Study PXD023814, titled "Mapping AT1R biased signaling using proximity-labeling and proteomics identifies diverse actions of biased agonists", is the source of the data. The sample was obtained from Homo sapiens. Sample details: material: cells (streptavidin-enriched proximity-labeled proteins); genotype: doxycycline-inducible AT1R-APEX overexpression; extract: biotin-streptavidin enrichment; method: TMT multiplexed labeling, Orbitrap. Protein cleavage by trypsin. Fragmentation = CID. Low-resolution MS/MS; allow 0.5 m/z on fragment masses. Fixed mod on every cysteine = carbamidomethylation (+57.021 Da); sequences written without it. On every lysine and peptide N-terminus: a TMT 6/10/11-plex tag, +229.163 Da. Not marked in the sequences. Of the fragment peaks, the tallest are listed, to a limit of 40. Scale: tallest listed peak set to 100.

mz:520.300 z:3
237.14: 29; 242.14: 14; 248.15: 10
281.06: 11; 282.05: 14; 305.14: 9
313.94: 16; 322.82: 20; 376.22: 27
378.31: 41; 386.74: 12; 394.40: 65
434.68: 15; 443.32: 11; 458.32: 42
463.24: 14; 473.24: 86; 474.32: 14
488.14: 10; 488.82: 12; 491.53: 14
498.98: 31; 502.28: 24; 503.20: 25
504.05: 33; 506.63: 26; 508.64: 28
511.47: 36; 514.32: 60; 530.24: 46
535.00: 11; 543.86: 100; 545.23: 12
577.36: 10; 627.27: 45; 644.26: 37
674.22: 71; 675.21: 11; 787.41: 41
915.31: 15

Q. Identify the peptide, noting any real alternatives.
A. ESVELQNGPK
Reliability: very strong
Not ruled out: none close

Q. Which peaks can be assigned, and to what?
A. 376.22 y1+, 473.24 y2+, 237.14 y2++, 530.24 y3+, 644.26 y4+, 322.82 y4++, 386.74 y5++, 443.32 y6++, 545.23 b3+, 674.22 b4+, 787.41 b5+, 394.40 b5++, 915.31 b6+, 458.32 b6++, 543.86 b8++, 627.27 y4-NH3+, 514.32 prec-H2O+++, 474.32 y2+ isotope, 675.21 b4+ isotope

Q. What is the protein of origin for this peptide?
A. Choline/ethanolamine transporter FLVCR1 (FLVCR1, Q9Y5Y0), residues 34 to 43.

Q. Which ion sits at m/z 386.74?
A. The ion y5++ gives the peak at m/z 386.74; it corresponds to the last 5 residues (QNGPK), charge 2+.

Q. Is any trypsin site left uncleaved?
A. No site was missed.

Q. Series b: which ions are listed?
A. b3, b4, b5, b6 and b8.